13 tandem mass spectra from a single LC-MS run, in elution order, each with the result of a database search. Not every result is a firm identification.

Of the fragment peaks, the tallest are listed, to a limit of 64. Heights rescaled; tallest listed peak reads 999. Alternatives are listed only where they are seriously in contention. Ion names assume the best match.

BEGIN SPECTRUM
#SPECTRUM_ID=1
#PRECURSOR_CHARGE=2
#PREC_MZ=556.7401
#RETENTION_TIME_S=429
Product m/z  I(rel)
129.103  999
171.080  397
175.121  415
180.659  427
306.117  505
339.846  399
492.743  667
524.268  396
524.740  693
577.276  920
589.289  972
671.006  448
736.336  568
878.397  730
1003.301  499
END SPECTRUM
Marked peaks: 175.121 y1 +R | 589.289 y5 | 878.397 y8 +AAM(ox) | 306.117 b3 +SM(ox)A
Sequence: SM(ox)AAM(ox)YGHGR
Match confidence: very likely, 90%
Mods: oxidation on M2 and oxidation on M5
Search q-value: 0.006

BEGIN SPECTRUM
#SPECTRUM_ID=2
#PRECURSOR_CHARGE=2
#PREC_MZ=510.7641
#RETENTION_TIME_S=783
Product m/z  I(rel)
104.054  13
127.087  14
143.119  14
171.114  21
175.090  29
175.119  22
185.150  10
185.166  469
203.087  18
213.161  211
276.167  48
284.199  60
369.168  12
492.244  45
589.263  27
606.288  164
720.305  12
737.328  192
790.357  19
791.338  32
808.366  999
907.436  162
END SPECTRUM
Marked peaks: 175.119 y1 +R | 276.167 y2 +T | 492.244 y4 +SE | 606.288 y5 +N | 737.328 y6 +M | 369.168 y6 2+ | 808.366 y7 +A | 907.436 y8 +V | 213.161 b2 +IV | 284.199 b3 +A | 589.263 y5-NH3 | 720.305 y6-NH3 | 790.357 y7-H2O | 791.338 y7-NH3 | 185.166 a2 | 143.119 int. VA-CO | 171.114 int. VA | 175.090 int. AM-CO | 203.087 int. AM | 104.054 imm(M)
Sequence: IVAMNSETR
Match confidence: near certain, 99%
Mods: none
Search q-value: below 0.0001

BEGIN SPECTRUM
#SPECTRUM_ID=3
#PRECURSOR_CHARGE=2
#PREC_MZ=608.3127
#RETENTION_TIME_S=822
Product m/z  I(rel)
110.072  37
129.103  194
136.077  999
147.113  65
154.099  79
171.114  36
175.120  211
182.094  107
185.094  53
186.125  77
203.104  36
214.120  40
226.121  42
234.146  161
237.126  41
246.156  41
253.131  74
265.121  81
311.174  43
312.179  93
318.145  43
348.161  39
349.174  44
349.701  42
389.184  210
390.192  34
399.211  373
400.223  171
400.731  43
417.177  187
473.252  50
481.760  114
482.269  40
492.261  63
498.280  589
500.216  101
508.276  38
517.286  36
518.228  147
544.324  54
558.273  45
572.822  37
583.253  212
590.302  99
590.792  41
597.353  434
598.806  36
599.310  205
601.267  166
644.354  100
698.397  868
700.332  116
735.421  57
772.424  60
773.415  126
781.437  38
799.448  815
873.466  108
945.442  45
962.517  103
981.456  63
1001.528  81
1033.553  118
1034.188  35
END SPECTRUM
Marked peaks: 175.120 y1 +R | 312.179 y2 +H | 399.211 y3 +S | 498.280 y4 +V | 597.353 y5 +V | 698.397 y6 +T | 349.701 y6 2+ | 799.448 y7 +T | 400.223 y7 2+ | 962.517 y8 +Y | 481.760 y8 2+ | 1033.553 y9 +A | 517.286 y9 2+ | 417.177 b4 | 518.228 b5 +T | 781.437 y7-H2O | 473.252 y8-NH3 2+ | 508.276 y9-H2O 2+ | 500.216 b5-H2O | 601.267 b6-H2O | 700.332 b7-H2O | 226.121 a3 | 389.184 a4 | 599.310 p-H2O 2+ | 185.094 int. TT-H2O | 203.104 int. TT | 237.126 int. YT-CO | 265.121 int. YT | 110.072 imm(H) | 136.077 imm(Y)
Sequence: (pyro)-QAAYTTVVSHR
Match confidence: near certain, 99%
Mods: cyclisation to pyroglutamate on the N-terminus
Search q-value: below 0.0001

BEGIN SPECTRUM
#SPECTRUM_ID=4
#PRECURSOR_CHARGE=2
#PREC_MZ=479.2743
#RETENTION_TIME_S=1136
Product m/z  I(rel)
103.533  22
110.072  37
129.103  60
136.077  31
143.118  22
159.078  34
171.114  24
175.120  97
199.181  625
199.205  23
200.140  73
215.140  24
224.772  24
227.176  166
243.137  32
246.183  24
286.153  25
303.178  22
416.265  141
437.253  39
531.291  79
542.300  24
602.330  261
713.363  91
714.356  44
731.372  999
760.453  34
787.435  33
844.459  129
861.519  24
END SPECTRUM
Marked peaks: 175.120 y1 +R | 303.178 y2 +Q | 416.265 y3 +L | 531.291 y4 +D | 602.330 y5 +A | 731.372 y6 +E | 844.459 y7 +I | 227.176 b2 +LI | 286.153 y2-NH3 | 713.363 y6-H2O | 199.181 a2 | 215.140 int. IE-CO | 243.137 int. IE
Sequence: LIEADLQR
Match confidence: near certain, 99%
Mods: none
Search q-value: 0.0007

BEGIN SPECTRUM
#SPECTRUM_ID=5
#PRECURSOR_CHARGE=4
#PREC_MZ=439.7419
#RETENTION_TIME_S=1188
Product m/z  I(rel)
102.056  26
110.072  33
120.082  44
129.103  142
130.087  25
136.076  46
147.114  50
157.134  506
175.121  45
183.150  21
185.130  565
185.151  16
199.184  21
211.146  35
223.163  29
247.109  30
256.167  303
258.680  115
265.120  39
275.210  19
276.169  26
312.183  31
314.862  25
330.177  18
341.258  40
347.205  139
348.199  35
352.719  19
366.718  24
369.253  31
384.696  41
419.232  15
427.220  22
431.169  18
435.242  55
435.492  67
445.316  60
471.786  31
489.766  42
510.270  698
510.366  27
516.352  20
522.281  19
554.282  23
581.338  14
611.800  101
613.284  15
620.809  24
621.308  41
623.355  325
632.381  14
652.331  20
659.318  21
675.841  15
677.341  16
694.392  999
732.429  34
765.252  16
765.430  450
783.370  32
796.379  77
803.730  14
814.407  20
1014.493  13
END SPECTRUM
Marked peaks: 147.114 y1 +K | 275.210 y2 +K | 445.316 y4 +GL | 223.163 y4 2+ | 516.352 y5 +A | 258.680 y5 2+ | 732.429 y7 +TD | 366.718 y7 2+ | 471.786 y9 2+ +PL | 314.862 y9 3+ | 620.809 b10 2+ | 129.103 y1-H2O | 130.087 y1-NH3 | 659.318 b5-H2O | 796.379 b6-H2O | 554.282 b9-H2O 2+ | 611.800 b10-H2O 2+ | 102.056 a1 | 265.120 a2 | 435.242 p-H2O 4+ | 435.492 p-NH3 4+ | 110.072 imm(H) | 136.076 imm(Y)
Sequence: EYDIRHPLTDAGLKK
Match confidence: very likely, 90%
Mods: none
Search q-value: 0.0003
Probable co-eluting peptide: LAALYATR [z=2] - 175.121 y1 | 185.130 b2 | 256.167 b3 | 276.169 y2 | 347.205 y3 | 369.253 b4 | 510.270 y4 | 623.355 y5 | 694.392 y6 | 765.430 y7

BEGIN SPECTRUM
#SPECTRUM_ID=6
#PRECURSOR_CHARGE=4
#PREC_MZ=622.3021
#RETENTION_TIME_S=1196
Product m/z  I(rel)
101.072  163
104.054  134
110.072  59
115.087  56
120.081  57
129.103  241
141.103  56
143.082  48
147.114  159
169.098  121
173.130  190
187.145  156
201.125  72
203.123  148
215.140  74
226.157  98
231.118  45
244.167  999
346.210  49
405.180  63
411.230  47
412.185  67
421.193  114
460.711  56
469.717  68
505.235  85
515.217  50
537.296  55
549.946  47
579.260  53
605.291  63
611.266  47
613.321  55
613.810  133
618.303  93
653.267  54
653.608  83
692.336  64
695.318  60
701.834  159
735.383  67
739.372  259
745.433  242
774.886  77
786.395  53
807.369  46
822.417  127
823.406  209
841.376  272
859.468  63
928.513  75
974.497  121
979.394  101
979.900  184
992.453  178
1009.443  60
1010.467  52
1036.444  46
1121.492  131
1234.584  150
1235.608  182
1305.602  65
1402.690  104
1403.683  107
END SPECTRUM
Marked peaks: 147.114 y1 +K | 244.167 y2 +P | 735.383 y6 | 822.417 y7 +S | 1235.608 y11 | 618.303 y11 2+ | 739.372 y13 2+ +LE | 774.886 y14 2+ +A | 231.118 b2 +MV | 515.217 b4 +M(ox)H | 841.376 b7 +PTQ | 421.193 b7 2+ | 469.717 b8 2+ +P | 505.235 b9 2+ +A | 129.103 y1-H2O | 226.157 y2-H2O | 412.185 b7-H2O 2+ | 460.711 b8-H2O 2+ | 203.123 a2 | 141.103 int. PA-CO | 169.098 int. PA | 173.130 int. IS-CO | 201.125 int. IS | 101.072 imm(Q) | 104.054 imm(M) | 110.072 imm(H)
Sequence: MVM(ox)HPTQPALEGQDISGYRDPK
Match confidence: likely, 80%
Close rivals: M(ox)VMHPTQPALEGQDISGYRDPK (long shot, 10%)
Positional isomers that this scan does not fully resolve.

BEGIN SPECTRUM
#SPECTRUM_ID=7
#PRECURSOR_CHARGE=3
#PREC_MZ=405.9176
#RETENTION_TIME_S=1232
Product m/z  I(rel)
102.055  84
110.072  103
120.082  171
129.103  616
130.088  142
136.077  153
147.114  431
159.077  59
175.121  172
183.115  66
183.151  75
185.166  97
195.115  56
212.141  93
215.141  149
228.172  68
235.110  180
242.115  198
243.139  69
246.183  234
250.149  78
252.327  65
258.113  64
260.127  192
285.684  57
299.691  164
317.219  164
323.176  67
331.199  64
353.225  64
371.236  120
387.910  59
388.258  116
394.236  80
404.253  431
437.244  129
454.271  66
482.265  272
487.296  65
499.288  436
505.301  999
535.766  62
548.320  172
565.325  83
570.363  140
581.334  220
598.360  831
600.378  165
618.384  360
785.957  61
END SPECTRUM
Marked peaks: 147.114 y1 +K | 246.183 y2 +V | 317.219 y3 +A | 404.253 y4 +S | 505.301 y5 +T | 618.384 y6 +L | 371.236 b3 +KLE | 499.288 b4 +Q | 250.149 b4 2+ | 598.360 b5 +V | 129.103 y1-H2O | 130.088 y1-NH3 | 228.172 y2-H2O | 487.296 y5-H2O | 600.378 y6-H2O | 353.225 b3-H2O | 482.265 b4-NH3 | 581.334 b5-NH3 | 570.363 a5 | 159.077 int. SA | 215.141 int. LT | 242.115 int. TSA-H2O | 260.127 int. TSA | 102.055 imm(E)
Sequence: KLEQVLTSAVK
Match confidence: near certain, 99%
Mods: none
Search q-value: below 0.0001

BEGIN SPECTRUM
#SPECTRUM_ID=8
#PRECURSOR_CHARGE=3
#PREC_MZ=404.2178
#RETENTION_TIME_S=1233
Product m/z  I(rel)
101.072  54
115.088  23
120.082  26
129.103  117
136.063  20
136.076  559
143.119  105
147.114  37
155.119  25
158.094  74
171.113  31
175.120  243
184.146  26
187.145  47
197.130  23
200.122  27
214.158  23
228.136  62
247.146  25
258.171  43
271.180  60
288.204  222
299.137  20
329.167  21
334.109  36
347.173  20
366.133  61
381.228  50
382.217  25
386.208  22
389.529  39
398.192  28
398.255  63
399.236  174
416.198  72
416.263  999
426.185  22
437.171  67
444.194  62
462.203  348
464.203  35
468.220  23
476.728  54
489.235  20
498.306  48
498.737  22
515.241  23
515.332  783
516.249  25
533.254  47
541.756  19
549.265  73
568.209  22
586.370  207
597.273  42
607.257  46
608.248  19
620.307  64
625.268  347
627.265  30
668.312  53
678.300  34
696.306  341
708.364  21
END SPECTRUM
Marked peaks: 175.120 y1 +R | 288.204 y2 +L | 416.263 y3 +Q | 515.332 y4 +V | 258.171 y4 2+ | 586.370 y5 +A | 347.173 b3 +KMS | 462.203 b4 +D | 625.268 b5 +Y | 696.306 b6 +A | 398.192 b7 2+ +V | 158.094 y1-NH3 | 271.180 y2-NH3 | 398.255 y3-H2O | 399.236 y3-NH3 | 200.122 y3-NH3 2+ | 498.306 y4-NH3 | 533.254 y9-NH3 2+ | 329.167 b3-H2O | 444.194 b4-H2O | 607.257 b5-H2O | 608.248 b5-NH3 | 678.300 b6-H2O | 597.273 a5 | 668.312 a6 | 143.119 int. AV-CO | 171.113 int. AV | 228.136 int. VQ | 334.109 int. MSD | 366.133 int. SDY | 437.171 int. SDYA | 101.072 imm(Q) | 136.076 imm(Y)
Sequence: KMSDYAVQLR
Match confidence: near certain, 99%
Mods: none
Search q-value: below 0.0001

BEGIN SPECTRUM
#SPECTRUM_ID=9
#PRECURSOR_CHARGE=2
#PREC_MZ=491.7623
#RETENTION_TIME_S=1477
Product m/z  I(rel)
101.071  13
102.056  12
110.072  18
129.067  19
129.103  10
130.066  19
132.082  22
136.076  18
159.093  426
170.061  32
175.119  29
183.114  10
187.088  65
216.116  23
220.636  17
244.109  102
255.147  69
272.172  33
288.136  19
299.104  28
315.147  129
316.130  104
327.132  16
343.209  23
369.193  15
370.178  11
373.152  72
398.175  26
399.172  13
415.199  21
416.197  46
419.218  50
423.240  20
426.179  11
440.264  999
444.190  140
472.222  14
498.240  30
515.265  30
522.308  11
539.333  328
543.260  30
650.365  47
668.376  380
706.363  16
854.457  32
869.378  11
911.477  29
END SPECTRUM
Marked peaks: 175.119 y1 +R | 272.172 y2 +P | 343.209 y3 +A | 440.264 y4 +P | 220.636 y4 2+ | 539.333 y5 +V | 668.376 y6 +E | 854.457 y7 +W | 911.477 y8 +G | 129.067 b2 +AG | 315.147 b3 +W | 444.190 b4 +E | 543.260 b5 +V | 255.147 y2-NH3 | 423.240 y4-NH3 | 522.308 y5-NH3 | 650.365 y6-H2O | 419.218 y7-NH3 2+ | 426.179 b4-H2O | 101.071 a2 | 416.197 a4 | 515.265 a5 | 216.116 int. GW-CO | 244.109 int. GW | 288.136 int. WE-CO | 316.130 int. WE | 373.152 int. GWE | 415.199 int. WEV | 472.222 int. GWEV | 102.056 imm(E) | 159.093 imm(W)
Sequence: AGWEVPAPR
Match confidence: near certain, 99%
Mods: none
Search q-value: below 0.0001

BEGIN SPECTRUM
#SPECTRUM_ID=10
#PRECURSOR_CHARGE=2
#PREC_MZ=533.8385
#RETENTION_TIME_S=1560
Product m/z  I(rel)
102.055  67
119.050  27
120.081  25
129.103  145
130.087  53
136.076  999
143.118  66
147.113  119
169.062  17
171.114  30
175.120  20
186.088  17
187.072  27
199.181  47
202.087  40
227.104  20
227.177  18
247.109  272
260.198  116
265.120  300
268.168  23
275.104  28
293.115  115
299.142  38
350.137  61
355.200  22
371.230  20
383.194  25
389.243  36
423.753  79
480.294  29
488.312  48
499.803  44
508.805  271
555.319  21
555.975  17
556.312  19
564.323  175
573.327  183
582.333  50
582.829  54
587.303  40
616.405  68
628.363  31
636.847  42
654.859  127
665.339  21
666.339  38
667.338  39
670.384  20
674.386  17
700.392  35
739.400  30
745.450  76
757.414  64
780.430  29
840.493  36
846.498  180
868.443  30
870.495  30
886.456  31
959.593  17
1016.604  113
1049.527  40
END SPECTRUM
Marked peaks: 147.113 y1 +K | 670.384 y7 | 840.493 y9 +AV | 227.177 b2 +LL | 129.103 y1-H2O | 130.087 y1-NH3 | 199.181 a2
Sequence: LLAVGNLAPAK
Match confidence: very likely, 90%
Mods: none
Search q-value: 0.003
Probable co-eluting peptide: EYYEGLTEKVEIK [z=3] - 260.198 y2 | 293.115 b2 | 488.312 y4 | 616.405 y5 | 745.450 y6 | 846.498 y7 | 1016.604 y9

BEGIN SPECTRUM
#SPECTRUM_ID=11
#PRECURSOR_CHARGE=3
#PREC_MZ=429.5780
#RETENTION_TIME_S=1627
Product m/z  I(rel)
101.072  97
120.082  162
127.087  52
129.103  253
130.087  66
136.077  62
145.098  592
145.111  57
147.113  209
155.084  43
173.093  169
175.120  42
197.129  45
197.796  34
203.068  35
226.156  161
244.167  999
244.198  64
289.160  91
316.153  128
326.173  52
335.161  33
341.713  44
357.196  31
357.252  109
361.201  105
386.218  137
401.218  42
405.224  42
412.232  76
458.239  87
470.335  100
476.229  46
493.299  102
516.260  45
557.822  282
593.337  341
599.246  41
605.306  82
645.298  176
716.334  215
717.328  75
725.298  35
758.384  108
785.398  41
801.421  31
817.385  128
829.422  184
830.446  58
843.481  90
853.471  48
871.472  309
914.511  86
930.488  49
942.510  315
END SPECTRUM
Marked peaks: 147.113 y1 +K | 244.167 y2 +P | 357.252 y3 +L | 470.335 y4 +I | 341.713 y6 2+ +PD | 493.299 y8 2+ +RF | 557.822 y9 2+ +E | 593.337 y10 2+ +A | 173.093 b2 +TA | 458.239 b4 +ER | 605.306 b5 +F | 817.385 b7 +PD | 129.103 y1-H2O | 130.087 y1-NH3 | 226.156 y2-H2O | 155.084 b2-H2O | 145.098 a2 | 326.173 int. PDI | 516.260 int. RFPD | 120.082 imm(F)
Sequence: TAERFPDILPK
Match confidence: near certain, 99%
Mods: none
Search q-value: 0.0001

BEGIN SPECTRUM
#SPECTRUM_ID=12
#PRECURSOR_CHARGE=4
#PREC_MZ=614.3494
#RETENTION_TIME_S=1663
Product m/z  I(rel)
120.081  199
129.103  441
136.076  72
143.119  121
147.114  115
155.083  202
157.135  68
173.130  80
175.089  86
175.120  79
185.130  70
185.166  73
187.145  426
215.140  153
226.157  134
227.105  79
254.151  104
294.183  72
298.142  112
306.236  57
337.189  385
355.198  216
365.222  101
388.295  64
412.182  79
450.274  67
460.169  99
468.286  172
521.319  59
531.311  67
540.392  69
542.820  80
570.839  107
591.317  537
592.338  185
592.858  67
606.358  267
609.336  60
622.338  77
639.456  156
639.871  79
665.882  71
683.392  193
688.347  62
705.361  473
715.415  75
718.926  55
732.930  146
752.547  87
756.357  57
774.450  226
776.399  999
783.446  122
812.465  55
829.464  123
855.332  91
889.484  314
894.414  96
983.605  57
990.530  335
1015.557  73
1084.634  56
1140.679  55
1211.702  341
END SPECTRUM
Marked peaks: 147.114 y1 +K | 294.183 y2 +F | 365.222 y3 +A | 591.317 y5 +PE | 705.361 y6 +N | 776.399 y7 +A | 889.484 y8 +I | 990.530 y9 +T | 622.338 y12 2+ +PGV | 540.392 b5 | 639.456 b6 +V | 752.547 b7 +I | 1140.679 b11 | 570.839 b11 2+ | 1211.702 b12 +A | 606.358 b12 2+ | 683.392 b14 2+ +PG | 732.930 b15 2+ +V | 783.446 b16 2+ +T | 129.103 y1-H2O | 774.450 b16-H2O 2+ | 155.083 int. PG | 157.135 int. IA-CO | 185.130 int. IA | 187.145 int. TI-CO | 215.140 int. TI | 227.105 int. PE | 254.151 int. PGV | 298.142 int. PEA | 355.198 int. PGVT | 412.182 int. ANPE | 468.286 int. PGVTI | 120.081 imm(F)
Sequence: KIKAVVIDDTGAPGVTIANPEAFK
Match confidence: near certain, 99%
Mods: none
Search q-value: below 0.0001

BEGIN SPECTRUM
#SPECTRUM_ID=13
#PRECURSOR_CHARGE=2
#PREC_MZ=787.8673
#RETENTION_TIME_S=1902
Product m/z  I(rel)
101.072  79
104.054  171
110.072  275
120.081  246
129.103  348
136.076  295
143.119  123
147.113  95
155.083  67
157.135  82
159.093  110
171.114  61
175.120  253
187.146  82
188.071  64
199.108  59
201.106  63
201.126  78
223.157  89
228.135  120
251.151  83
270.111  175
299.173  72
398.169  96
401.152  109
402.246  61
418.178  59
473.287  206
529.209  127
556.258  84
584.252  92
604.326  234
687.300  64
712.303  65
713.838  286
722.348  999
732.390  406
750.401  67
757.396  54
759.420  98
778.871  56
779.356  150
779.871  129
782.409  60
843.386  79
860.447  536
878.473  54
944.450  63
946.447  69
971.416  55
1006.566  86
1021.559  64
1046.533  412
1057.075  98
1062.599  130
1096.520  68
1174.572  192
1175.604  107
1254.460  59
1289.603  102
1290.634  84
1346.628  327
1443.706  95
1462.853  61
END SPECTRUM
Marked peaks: 175.120 y1 +R | 402.246 y3 +NL | 473.287 y4 +A | 604.326 y5 +M | 732.390 y6 +Q | 860.447 y7 +Q | 1046.533 y8 +W | 1174.572 y9 +Q | 1289.603 y10 +D | 1346.628 y11 +G | 1443.706 y12 +P | 722.348 y12 2+ | 401.152 b4 | 529.209 b5 +Q | 971.416 b8 +WQQ | 713.838 y12-NH3 2+ | 201.106 a2 | 778.871 p-H2O 2+ | 779.356 p-NH3 2+ | 155.083 int. PG | 228.135 int. NL | 270.111 int. PGD | 299.173 int. ANL | 398.169 int. PGDQ | 584.252 int. PGDQW | 101.072 imm(Q) | 104.054 imm(M) | 159.093 imm(W)
Sequence: MPGDQWQQMANLR
Match confidence: near certain, 99%
Mods: none
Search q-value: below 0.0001

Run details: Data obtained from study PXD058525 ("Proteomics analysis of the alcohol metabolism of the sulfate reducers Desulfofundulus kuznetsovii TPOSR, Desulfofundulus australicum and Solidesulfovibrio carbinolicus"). The sample: material: cells; genotype: wild type; treatment: electron donor: methanol; dose: 20 mM; medium: sulfate basal medium with cobalt and vitamin B12; time: mid-exponential phase. Cleavage enzyme: trypsin. Spectra from Orbitrap Exploris 480, fragmentation method HCD.